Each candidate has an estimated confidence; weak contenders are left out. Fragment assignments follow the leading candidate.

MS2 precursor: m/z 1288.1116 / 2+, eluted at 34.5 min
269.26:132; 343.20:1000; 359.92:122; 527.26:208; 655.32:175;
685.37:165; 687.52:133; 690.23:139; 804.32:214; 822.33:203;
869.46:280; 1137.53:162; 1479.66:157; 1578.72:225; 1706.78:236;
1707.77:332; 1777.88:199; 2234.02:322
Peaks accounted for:
343.20 → y3
527.26 → internal-PSWGV
685.37 → y6
869.46 → y8
1479.66 → b13
1578.72 → b14
1706.78 → b16
1707.77 → b16 isotope
Possible peptides:
1. ISATDTNM(+15.99)KEDWAVGAPSWGVPNL, probability 60%
Measured neutral mass: 2574.209 Da

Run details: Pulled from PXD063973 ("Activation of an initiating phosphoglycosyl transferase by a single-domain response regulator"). Derived from Myxococcus xanthus DK 1622. Conditions of this sample: strain: DK1622 background; material: cells. The peptides result from digestion with trypsin. Acquisition details: instrument Orbitrap Exploris 480, fragmentation HCD.